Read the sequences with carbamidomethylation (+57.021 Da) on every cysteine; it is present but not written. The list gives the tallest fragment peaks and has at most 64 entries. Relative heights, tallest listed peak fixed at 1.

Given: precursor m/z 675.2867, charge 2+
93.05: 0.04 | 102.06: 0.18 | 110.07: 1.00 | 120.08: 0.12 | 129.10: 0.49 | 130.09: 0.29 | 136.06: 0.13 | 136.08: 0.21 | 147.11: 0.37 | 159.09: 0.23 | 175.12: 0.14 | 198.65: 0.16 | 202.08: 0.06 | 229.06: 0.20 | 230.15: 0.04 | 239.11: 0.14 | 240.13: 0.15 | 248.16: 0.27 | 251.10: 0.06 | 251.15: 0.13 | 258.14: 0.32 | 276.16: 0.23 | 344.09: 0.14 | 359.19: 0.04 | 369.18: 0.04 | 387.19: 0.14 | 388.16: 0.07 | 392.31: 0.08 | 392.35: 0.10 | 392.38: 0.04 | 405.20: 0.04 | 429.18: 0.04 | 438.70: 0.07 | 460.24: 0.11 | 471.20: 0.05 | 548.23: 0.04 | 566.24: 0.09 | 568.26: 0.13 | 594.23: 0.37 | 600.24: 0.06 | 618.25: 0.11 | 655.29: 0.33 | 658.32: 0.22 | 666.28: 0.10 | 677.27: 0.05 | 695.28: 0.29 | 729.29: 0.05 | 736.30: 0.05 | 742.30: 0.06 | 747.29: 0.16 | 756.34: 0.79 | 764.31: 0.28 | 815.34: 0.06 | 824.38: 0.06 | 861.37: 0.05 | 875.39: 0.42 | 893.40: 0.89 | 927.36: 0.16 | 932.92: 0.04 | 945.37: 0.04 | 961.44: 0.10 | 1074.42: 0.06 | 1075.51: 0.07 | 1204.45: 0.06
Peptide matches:
* MN[Ammonia-loss]DIHTSYEEK - fair, 75%
* something unlisted - speculative, 25%
Labelled peaks:
immonium E 102.06
immonium H 110.07
y1-H2O 129.10
y1-NH3 130.09
immonium Y 136.08
y1 147.11
b2 229.06
int. HT 239.11
int. SY 251.10
int. IH 251.15
y2-H2O 258.14
y2 276.16
b3 344.09
y3-H2O 387.19
y3 405.20
a5 566.24
y4 568.26
b5 594.23
y5 655.29
precursor-H2O++ 666.28
b6-H2O 677.27
b6 695.28
y6 756.34
b7-H2O 764.31
y7-H2O 875.39
y7 893.40
b8-H2O 927.36
b8 945.37
b9 1074.42

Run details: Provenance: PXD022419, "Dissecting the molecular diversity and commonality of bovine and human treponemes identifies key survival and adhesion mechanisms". Recorded for this sample: organism: Treponema phagedenis; material: cell pellet. Cleavage enzyme: trypsin. Tandem mass spectra were obtained on Q Exactive.